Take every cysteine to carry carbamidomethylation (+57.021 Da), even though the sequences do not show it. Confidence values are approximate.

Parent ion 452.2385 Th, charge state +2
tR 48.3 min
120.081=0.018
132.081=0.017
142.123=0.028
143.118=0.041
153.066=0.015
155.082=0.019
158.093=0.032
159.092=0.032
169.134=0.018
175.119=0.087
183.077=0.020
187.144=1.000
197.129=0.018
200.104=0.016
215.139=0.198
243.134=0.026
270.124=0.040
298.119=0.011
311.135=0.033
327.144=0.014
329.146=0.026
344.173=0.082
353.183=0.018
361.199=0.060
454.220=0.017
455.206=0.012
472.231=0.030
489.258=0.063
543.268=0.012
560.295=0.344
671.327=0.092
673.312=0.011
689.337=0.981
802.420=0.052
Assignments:
ion	m/z
y1 +R	175.119
y2 +W	361.199
y3 +Q	489.258
y4 +A	560.295
y5 +E	689.337
y6 +L	802.420
b2 +TL	215.139
y1-NH3	158.093
y2-NH3	344.173
y3-NH3	472.231
y5-H2O	671.327
b2-H2O	197.129
a2	187.144
int. AQ	200.104
int. LE	243.134
int. EAQ-H2O	311.135
int. EAQ	329.146
Imm-W	159.092
Proposed peptide: TLEAQWR, 99%
Modifications: none
Formula: C40H62N12O12
Intensity explained: 91%
Protein: Protein FAM187B (FAM187B, Q17R55)
Protein's organism: Homo sapiens
Neutral mass: 902.462 Da

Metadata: The sample is from Homo sapiens. The spectra were recorded with HCD fragmentation.